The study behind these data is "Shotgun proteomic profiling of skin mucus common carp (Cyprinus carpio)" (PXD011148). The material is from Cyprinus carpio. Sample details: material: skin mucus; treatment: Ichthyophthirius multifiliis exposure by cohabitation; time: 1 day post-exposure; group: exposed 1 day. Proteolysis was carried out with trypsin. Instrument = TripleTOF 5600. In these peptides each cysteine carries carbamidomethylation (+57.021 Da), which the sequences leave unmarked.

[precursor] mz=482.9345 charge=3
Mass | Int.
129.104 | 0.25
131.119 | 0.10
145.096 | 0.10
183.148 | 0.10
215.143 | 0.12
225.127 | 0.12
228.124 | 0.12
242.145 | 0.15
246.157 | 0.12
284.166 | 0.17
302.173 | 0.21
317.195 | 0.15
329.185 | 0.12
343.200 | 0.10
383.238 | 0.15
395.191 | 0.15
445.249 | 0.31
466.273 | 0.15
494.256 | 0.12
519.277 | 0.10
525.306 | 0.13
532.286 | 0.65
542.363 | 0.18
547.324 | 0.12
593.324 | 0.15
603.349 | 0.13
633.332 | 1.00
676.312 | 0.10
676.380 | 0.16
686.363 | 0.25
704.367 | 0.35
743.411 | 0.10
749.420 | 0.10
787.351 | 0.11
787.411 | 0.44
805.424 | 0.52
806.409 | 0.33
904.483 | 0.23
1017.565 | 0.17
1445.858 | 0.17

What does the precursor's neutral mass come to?
1445.782 Da [(m/z − 1.00728) × 3].

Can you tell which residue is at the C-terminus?
Arginine [R].

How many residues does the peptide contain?
14 residues in total.

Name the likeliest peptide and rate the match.
LQSLTVTATSQAAR (prob. 0.99)

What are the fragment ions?
225.127 (b2-NH3+), 242.145 (b2+), 246.157 (y2+), 302.173 (SLT internal), 317.195 (y3+), 329.185 (b3+), 445.249 (y4+), 494.256 (y10-H2O++), 525.306 (b5-H2O+), 532.286 (y5+), 633.332 (y6+), 686.363 (y7-H2O+), 704.367 (y7+), 787.411 (y8-H2O+), 805.424 (y8+), 904.483 (y9+)

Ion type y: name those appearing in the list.
y2, y3, y4, y5, y6, y7, y8 and y9.

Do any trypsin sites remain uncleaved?
Missed cleavages: none.